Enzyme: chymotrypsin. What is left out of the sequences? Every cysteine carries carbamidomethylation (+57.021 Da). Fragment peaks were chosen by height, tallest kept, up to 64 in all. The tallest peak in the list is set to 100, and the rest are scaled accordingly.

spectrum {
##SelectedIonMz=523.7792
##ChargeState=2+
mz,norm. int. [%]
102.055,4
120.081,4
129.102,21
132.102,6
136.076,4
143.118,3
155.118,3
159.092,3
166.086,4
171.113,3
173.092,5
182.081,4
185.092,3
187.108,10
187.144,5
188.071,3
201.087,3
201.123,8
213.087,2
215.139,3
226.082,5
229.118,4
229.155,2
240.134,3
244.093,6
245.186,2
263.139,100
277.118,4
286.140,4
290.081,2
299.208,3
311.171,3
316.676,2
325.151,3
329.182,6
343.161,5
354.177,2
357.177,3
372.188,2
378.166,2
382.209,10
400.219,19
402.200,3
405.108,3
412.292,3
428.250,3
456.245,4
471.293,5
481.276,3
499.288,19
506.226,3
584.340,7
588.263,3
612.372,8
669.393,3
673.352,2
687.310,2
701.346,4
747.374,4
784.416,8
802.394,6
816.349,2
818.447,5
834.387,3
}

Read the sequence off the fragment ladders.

The 2+ precursor at m/z 523.7792 corresponds to a neutral mass of 1045.544 Da.

y ladder, read from the C-terminal end, beginning with water plus a proton (19.018):
y1 166.086: +147.068 = F
y2 263.139: +97.053 = P
y3 378.166: +115.027 = D
Remainder from the last y ion to MH+: 668.39 = a gap (residues unknown)

b series read N-terminus first; origin at a proton (1.007):
b2 201.087: +200.080 = a gap that fits A + E (order open)
b3 329.182: +128.095 = K
b4 400.219: +71.037 = A
b5 499.288: +99.069 = V
b6 612.372: +113.084 = L/I
b7 669.393: +57.021 = G
b8 784.416: +115.023 = D
The gap from the last b ion to the whole peptide (MH+, less water) is 244.12, which corresponds to a gap that fits F + P, or L/I + M (order open)

These steps get as far as [gap 200.080]KAVLGDPF, leaving the gaps open. L stands for leucine or isoleucine, which have the same mass.

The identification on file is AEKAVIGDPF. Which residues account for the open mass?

200.080: AE, 200.080 by calculation
The peptide's calculated mass is 1045.544 Da.

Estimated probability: 0.99
Explained peaks: 166.086 [y1 +F], 263.139 [y2 +P], 378.166 [y3 +D], 201.087 [b2 +AE], 329.182 [b3 +K], 400.219 [b4 +A], 499.288 [b5 +V], 612.372 [b6 +I], 669.393 [b7 +G], 784.416 [b8 +D], 311.171 [b3-H2O], 382.209 [b4-H2O], 481.276 [b5-H2O], 173.092 [a2], 471.293 [a5], 143.118 [internal-AV-CO], 171.113 [internal-AV], 185.092 [internal-DP-CO], 213.087 [internal-DP], 286.140 [internal-IGD], 299.208 [internal-KAV], 412.292 [internal-KAVI], 428.250 [internal-EKAV], 102.055 [immonium E], 120.081 [immonium F]